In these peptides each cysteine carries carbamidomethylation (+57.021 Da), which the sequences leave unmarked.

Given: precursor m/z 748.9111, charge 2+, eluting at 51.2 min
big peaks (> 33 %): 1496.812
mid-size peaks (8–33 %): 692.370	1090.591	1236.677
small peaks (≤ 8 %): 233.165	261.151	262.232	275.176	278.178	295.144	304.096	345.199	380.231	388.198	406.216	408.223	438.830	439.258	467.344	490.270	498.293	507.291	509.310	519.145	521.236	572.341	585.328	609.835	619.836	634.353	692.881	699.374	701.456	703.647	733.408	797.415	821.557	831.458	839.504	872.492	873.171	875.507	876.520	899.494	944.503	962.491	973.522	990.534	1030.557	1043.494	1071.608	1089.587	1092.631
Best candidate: LFFVDKLIDMGAK
Conf.: 99%
Monoisotopic mass: 1495.8109 Da
Matched intensity: 71%
Cleavages seen: 8 of 12
Taxon: Flavobacterium johnsoniae
Order taken from the database: K6-I8, G11-K13
Fragment ions:
233.17: a(2)
275.18: y(3)
304.10: internal DMG
380.23: a(3)
406.22: y(4)
408.22: b(3)
490.27: internal FVDK
507.29: b(4)
521.24: y(5)
609.84: y(11)-H2O++
692.37: y(12)++
875.51: y(8)
990.53: y(9)
1071.61: y(10)-H2O
1089.59: y(10)
1236.68: y(11)
1496.81: precursor

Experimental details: The sample was taken from Flavobacterium johnsoniae. Digested with trypsin. Measurements were performed with timsTOF Pro as the instrument.